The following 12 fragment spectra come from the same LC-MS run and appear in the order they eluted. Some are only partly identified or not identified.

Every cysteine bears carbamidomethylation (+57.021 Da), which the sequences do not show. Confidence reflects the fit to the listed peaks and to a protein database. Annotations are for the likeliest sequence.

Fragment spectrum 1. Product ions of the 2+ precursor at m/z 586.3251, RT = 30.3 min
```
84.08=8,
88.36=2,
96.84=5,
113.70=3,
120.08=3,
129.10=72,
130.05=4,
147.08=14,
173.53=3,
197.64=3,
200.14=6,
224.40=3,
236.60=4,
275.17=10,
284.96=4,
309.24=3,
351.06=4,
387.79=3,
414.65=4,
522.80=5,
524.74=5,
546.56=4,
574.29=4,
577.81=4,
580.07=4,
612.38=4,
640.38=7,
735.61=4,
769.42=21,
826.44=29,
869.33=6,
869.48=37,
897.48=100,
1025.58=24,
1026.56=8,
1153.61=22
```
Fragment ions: 147.08 (y1+), 275.17 (y2+), 640.38 (b6+), 769.42 (b7+), 826.44 (b8+), 897.48 (b9+), 1025.58 (b10+), 130.05 (y1-NH3+), 869.48 (a9+), 577.81 (prec-NH3++), 200.14 (internal AK), 84.08 (Imm-K-NH3)
Suggested sequence: LAREAVEGAKQ [near certain]
Formula: C49H86N16O17
Bond coverage: 5 of 10
Precursor neutral mass: 1170.636 Da

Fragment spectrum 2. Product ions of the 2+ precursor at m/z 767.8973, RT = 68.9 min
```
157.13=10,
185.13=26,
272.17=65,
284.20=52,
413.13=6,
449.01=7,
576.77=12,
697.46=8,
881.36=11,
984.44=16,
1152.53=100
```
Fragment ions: 272.17 (y2+), 984.44 (y8+), 1152.53 (y10+), 576.77 (y10++), 185.13 (b2+), 284.20 (b3+), 157.13 (a2+)
Suggested sequence: AIVVPAEENQPDPR [very likely]
Formula: C66H107N19O23
Bond coverage: 5 of 13
Precursor neutral mass: 1533.780 Da

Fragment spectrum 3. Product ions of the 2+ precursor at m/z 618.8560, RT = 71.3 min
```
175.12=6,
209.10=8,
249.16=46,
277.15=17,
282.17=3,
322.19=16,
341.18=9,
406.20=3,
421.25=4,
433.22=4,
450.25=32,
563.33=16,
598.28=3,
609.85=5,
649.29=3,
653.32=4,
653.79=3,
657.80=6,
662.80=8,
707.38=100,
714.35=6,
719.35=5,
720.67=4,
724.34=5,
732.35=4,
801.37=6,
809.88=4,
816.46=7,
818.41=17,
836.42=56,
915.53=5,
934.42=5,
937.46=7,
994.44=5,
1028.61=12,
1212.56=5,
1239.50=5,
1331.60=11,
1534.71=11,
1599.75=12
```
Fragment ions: 175.12 (y1+), 816.46 (y8+), 915.53 (y9+), 1028.61 (y10+), 209.10 (b2+), 322.19 (b3+), 421.25 (b4+), 609.85 (prec-H2O++)
Suggested sequence: HALVVGSDVLAR [very likely]
Formula: C54H93N17O16
Bond coverage: 4 of 11
Precursor neutral mass: 1235.697 Da
Further peaks fit a co-eluting peptide: YLEENREKDGVNSTESGLQFR [z=4] - 277.15 (b2+), 406.20 (b3+), 450.25 (y3+), 563.33 (y4+), 707.38 (y6+), 836.42 (y7+), 934.42 (b7+), 1534.71 (b13+)

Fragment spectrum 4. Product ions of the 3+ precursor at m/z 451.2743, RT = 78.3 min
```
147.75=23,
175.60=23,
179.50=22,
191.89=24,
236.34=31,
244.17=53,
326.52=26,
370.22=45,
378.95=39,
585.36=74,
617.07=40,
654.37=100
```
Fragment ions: 244.17 (y2+), 585.36 (y5+), 370.22 (b3+), 654.37 (b6+)
Suggested sequence: NRVINGIVELPK [very likely]
Formula: C60H106N18O17
Bond coverage: 4 of 11
Precursor neutral mass: 1350.801 Da

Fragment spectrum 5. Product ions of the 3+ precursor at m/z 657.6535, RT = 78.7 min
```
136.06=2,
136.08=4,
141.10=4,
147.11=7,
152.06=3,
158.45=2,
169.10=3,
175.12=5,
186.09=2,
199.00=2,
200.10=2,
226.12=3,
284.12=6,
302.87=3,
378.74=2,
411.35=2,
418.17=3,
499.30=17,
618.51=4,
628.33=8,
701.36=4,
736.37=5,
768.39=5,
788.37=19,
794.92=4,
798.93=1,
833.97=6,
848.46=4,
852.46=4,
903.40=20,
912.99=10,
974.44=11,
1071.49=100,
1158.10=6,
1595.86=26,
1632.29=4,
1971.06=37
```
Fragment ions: 175.12 (y1+), 499.30 (y4+), 628.33 (y5+), 788.37 (y6+), 903.40 (y7+), 974.44 (y8+), 1071.49 (y9+), 701.36 (b7+), 169.10 (b2-H2O+), 200.10 (internal QA), 226.12 (internal PQ), 284.12 (internal PAD), 418.17 (internal SQAM)
Suggested sequence: VSQAMIAAGAPADCEPQVR [very likely]
Formula: C81H135N25O28S2
Bond coverage: 8 of 18
Precursor neutral mass: 1969.939 Da

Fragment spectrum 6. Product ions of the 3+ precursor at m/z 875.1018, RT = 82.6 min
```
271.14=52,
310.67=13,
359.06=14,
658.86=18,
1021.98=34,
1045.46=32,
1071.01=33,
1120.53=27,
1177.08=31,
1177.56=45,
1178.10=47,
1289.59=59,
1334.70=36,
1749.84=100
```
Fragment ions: 1045.46 (y8+), 1289.59 (y10+), 1071.01 (y18++), 1120.53 (y19++), 1177.08 (y20++), 271.14 (b3+), 1334.70 (b13+), 658.86 (b13-H2O++)
Suggested sequence: NGVIVVGHRESSVPFSYYDNQQK [toss-up]
Precursor neutral mass: 2622.284 Da

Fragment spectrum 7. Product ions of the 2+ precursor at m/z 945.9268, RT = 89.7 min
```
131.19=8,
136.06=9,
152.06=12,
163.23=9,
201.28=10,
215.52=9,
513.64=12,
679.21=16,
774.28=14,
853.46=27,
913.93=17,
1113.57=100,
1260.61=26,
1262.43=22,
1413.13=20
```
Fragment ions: 853.46 (y8+), 1113.57 (y10+), 1260.61 (y11+), 913.93 (prec-CH4SO++)
Suggested sequence: NECQVM(+15.99)PYPNPADIAR [toss-up]
Precursor neutral mass: 1889.839 Da

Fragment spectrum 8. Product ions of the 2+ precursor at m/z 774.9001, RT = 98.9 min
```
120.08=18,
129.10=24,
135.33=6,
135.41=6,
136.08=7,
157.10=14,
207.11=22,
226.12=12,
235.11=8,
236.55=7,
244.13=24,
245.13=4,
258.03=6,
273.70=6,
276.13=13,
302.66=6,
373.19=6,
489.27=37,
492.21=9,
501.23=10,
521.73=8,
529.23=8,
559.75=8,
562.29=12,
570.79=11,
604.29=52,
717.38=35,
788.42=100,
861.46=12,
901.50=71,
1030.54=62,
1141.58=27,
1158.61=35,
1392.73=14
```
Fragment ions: 489.27 (y5+), 604.29 (y6+), 717.38 (y7+), 788.42 (y8+), 901.50 (y9+), 1030.54 (y10+), 1158.61 (y11+), 157.10 (b2+), 244.13 (b3+), 1141.58 (y11-NH3+), 570.79 (y11-H2O++), 226.12 (b3-H2O+), 373.19 (b4-H2O+), 129.10 (a2+), 207.11 (internal SF-CO), 235.11 (internal SF), 276.13 (internal FQ), 492.21 (internal SFQE), 120.08 (Imm-F)
Suggested sequence: GVSFQEIAIDGDAVK [near certain]
Formula: C68H109N17O24
Bond coverage: 9 of 14
Precursor neutral mass: 1547.786 Da

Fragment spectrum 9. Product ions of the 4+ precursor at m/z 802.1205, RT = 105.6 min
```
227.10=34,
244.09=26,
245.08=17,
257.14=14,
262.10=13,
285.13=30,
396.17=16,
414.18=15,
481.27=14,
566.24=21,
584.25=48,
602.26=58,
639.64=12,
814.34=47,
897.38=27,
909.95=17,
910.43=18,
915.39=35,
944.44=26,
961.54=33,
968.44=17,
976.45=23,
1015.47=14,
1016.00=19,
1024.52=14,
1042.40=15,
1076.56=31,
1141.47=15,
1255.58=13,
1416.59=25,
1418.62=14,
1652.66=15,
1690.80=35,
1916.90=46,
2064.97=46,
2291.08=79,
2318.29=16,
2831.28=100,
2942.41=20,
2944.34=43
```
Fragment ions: 262.10 (y2+), 1416.59 (y12+), 976.45 (y17++), 2064.97 (y18+), 2291.08 (y20+), 285.13 (b2+), 414.18 (b3+), 602.26 (b5+), 814.34 (b7+), 915.39 (b8+), 1141.47 (b10+), 2831.28 (b25+), 944.44 (b25+++), 2944.34 (b26+), 244.09 (y2-H2O+), 245.08 (y2-NH3+), 396.17 (b3-H2O+), 584.25 (b5-H2O+), 897.38 (b8-H2O+), 257.14 (a2+), 227.10 (internal PE)
Suggested sequence: HFESTPDTPEIIATIHGEGYRFCGDLQD [very likely]
Formula: C140H205N37O48S
Bond coverage: 10 of 27
Precursor neutral mass: 3204.453 Da

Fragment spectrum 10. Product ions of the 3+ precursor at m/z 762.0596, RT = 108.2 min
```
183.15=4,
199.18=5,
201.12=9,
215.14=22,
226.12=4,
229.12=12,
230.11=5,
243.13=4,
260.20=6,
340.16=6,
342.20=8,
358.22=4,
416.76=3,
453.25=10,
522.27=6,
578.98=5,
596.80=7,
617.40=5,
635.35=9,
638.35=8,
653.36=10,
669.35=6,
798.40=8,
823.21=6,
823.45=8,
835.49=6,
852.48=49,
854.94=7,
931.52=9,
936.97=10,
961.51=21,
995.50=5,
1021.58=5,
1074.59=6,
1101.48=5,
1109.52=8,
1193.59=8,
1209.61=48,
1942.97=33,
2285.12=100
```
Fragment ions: 1209.61 (y11+), 669.35 (y12++), 798.40 (y14++), 854.94 (y15++), 1942.97 (y17+), 229.12 (b2+), 342.20 (b3+), 596.80 (y11-NH3++), 201.12 (a2+)
Suggested sequence: DLIAYLEEKPDMAEHLAAVR [very likely]
Formula: C101H162N26O32S
Bond coverage: 6 of 19
Precursor neutral mass: 2283.157 Da

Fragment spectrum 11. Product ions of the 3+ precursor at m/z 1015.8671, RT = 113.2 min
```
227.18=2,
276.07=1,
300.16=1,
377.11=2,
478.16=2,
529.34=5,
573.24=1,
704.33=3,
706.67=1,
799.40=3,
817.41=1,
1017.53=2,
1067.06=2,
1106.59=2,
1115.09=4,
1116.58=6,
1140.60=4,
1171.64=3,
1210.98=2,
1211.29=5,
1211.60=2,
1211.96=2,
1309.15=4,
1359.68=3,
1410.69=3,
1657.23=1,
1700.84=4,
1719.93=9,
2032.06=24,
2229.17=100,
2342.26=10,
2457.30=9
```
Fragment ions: 529.34 (y5+), 1719.93 (y16+), 2229.17 (y21+), 1115.09 (y21++), 2342.26 (y22+), 1171.64 (y22++), 2457.30 (y23+), 1309.15 (y24++), 1359.68 (y25++), 227.18 (b2+), 704.33 (b6+), 817.41 (b7+), 1106.59 (y21-NH3++), 799.40 (b7-H2O+), 276.07 (internal CD), 377.11 (internal TCD), 478.16 (internal TTCD)
Suggested sequence: LLTTCDIPVPTDVRVATEFSETAPATLK [very likely]
Formula: C134H221N33O45S
Bond coverage: 8 of 27
Precursor neutral mass: 3044.579 Da

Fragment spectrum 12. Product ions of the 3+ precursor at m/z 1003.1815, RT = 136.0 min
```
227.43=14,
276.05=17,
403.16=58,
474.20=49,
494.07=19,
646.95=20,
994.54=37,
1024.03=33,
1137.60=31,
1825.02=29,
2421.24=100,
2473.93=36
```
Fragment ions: 1024.03 (y18++), 2421.24 (y21+), 403.16 (b3+), 474.20 (b4+)
Suggested sequence: (-17.03)-QYQALFNLEGVDLEFRDEALDAIARK [toss-up]
Precursor neutral mass: 3006.523 Da

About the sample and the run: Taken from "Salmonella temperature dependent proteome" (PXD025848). Material from Salmonella enterica subsp. enterica serovar Typhimurium str. 14028S was analysed. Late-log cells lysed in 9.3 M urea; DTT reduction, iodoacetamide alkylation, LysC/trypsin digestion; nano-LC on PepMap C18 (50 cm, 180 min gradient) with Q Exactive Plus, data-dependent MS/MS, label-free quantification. Sample details: strain: 14028s (NCTC 12023); genotype: wild type; material: whole cell lysate; treatment: growth temperature 20 °C; medium: LB medium. Digestion of the proteins employed trypsin.